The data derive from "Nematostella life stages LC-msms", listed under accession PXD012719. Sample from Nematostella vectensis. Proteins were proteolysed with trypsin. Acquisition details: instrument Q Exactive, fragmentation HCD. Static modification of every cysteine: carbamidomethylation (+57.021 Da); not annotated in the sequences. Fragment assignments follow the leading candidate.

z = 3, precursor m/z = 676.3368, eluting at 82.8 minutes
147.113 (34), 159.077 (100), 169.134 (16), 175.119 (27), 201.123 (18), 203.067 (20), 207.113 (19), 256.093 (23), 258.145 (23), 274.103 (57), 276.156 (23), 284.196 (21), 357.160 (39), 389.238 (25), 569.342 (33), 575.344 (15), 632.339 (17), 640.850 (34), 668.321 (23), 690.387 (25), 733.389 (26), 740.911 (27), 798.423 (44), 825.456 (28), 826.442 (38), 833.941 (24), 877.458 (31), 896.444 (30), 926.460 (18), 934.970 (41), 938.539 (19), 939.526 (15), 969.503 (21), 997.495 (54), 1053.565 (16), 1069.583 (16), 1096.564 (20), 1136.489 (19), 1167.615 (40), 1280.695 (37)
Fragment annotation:
ion	m/z
y1 +K	147.113
y2 +E	276.156
y3 +I	389.238
y5 +SV	575.344
y7 +NH	826.442
y8 +I	939.526
y9 +N	1053.565
y10 +N	1167.615
y11 +L	1280.695
y11²⁺	640.850
y12²⁺ +V	690.387
y13²⁺ +T	740.911
y14²⁺ +D	798.423
y15²⁺ +A	833.941
y16²⁺ +S	877.458
y17²⁺ +D	934.970
b2 +SA	159.077
b3 +D	274.103
y2-H2O	258.145
y11-NH3²⁺	632.339
y17-NH3²⁺	926.460
b3-H2O	256.093
int(TV)	201.123
int(DS)	203.067
Likeliest peptide: SADSADTVLNNINHSVIEK
Estimated probability: 99%
Modifications: none | Elemental formula: C84H139N25O33 | Precursor mass error: -4.0 ppm | Matched intensity: 64% | Bonds covered: 15 of 18 | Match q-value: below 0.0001 | Protein match: Mini-chromosome maintenance complex-binding protein (NEMVEDRAFT_v1g160748, A7RN02) | Protein positions: 523-541 | Order taken from the database: S1-A2, N13-H14, S15-V16